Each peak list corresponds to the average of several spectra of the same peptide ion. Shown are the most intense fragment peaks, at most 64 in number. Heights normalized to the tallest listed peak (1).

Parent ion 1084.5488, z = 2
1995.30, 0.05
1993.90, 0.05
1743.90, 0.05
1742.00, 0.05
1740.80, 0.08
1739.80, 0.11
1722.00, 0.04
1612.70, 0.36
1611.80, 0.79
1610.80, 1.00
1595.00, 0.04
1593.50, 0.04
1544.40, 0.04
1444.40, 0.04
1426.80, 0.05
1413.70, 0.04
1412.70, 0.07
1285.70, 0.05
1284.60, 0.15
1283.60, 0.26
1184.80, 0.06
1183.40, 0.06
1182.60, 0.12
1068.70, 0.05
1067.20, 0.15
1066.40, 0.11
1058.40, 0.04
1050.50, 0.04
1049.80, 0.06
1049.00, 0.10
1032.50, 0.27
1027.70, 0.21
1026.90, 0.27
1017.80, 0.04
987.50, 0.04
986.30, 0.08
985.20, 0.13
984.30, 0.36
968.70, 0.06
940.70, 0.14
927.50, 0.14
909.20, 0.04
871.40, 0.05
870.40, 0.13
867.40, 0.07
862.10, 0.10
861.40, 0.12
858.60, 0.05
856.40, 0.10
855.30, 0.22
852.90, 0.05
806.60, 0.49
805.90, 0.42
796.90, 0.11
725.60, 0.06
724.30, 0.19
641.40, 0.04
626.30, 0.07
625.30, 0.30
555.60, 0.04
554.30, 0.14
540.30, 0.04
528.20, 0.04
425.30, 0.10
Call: DSLLEPTETVVEMVAELHR [99%]
Calculated mass: 2167.0831 Da
Share of listed intensity explained: 64%
Bonds covered: 13 of 18
Species: Escherichia coli
Interpreted peaks: 425.30 -> y3 | 554.30 -> y4 | 625.30 -> y5 | 724.30 -> y6 | 855.30 -> y7 | 984.30 -> y8 | 1182.60 -> y10 | 1283.60 -> y11 | 1412.70 -> y12 | 1610.80 -> y14 | 805.90 -> y14^2 | 1739.80 -> y15 | 870.40 -> y15^2 | 1026.90 -> y18^2 | 1743.90 -> b16 | 1993.90 -> b18 | 1066.40 -> y9-NH3 | 796.90 -> y14-H2O^2 | 861.40 -> y15-H2O^2 | 540.30 -> b5-H2O | 867.40 -> b8-H2O | 626.30 -> y5 isotope | 856.40 -> y7 isotope | 985.20 -> y8 isotope | 1183.40 -> y10 isotope | 1284.60 -> y11 isotope | 1413.70 -> y12 isotope | 1611.80 -> y14 isotope | 1740.80 -> y15 isotope

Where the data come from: Sample source (organism): Escherichia coli. Fragmentation was carried out by CID. Fragment m/z values are accurate only to about 0.5.